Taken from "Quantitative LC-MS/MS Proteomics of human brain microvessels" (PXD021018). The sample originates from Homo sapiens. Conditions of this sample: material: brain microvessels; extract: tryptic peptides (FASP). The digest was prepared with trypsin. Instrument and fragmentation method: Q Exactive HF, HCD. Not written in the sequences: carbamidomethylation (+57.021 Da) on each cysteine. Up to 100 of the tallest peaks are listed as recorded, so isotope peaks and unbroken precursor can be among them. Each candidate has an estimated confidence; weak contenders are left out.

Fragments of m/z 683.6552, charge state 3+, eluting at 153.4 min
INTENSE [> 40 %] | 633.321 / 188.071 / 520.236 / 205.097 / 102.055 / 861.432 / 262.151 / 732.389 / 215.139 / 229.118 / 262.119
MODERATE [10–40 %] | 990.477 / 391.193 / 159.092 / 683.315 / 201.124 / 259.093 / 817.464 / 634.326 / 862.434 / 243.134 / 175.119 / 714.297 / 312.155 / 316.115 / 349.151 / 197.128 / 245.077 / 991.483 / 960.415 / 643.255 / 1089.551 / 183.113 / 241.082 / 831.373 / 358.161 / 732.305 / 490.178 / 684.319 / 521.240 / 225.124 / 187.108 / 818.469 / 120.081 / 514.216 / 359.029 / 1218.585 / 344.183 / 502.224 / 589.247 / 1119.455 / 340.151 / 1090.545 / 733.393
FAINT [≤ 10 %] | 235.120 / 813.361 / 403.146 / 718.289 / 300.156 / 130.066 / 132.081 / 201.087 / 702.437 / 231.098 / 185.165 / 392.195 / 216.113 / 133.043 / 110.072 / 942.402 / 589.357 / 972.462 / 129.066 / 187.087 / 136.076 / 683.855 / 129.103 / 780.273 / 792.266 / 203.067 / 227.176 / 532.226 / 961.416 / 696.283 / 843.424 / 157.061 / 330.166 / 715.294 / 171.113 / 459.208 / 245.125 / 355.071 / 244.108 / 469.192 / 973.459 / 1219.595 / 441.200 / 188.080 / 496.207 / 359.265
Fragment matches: 102.055 a1 | 171.113 internal AV | 175.119 y1 | 183.113 internal LS-H2O | 201.087 internal EA | 201.124 internal LS | 203.067 internal SD | 215.139 a2 | 225.124 b2-H2O | 229.118 internal VE | 231.098 internal EE-CO | 241.082 internal EE-H2O | 243.134 b2 | 245.077 internal DE | 245.125 y2-NH3 | 259.093 internal EE | 262.151 y2 | 300.156 internal EAV | 312.155 b3-H2O | 316.115 internal DEA | 330.166 b3 | 340.151 internal EVE-H2O | 358.161 internal EVE | 391.193 y3 | 392.195 y3 13C | 403.146 internal SDEA | 459.208 internal IEES | 502.224 y4-H2O | 514.216 b5-H2O | 520.236 y4 | 521.240 y4 13C | 532.226 b5 | 633.321 y5 | 634.326 y5 13C | 643.255 b6-H2O | 714.297 b7-H2O | 715.294 b7-H2O 13C | 732.305 b7 | 732.389 y6 | 733.393 y6 13C | 813.361 b8-H2O | 831.373 b8 | 843.424 y7-H2O | 861.432 y7 | 862.434 y7 13C | 942.402 b9-H2O | 960.415 b9 | 961.416 b9 13C | 972.462 y8-H2O | 973.459 y8-H2O 13C | 990.477 y8 | 991.483 y8 13C | 1089.551 y9 | 1090.545 y9 13C | 1218.585 y10 | 1219.595 y10 13C
Sequences that fit: {"ELSSDEAVEVEEVIEESR": "secure"}
PTMs: none
Monoisotopic mass: 2047.9433 Da
Share of listed intensity explained: 67%
Bond coverage: 14 of 17
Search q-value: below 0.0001
Taxon: Homo sapiens
Neutral mass: 2047.944 Da
Peptide ends: one end was not made by the enzyme
Residues the ladder does not order: E1-L2, S4-D5, E6-A7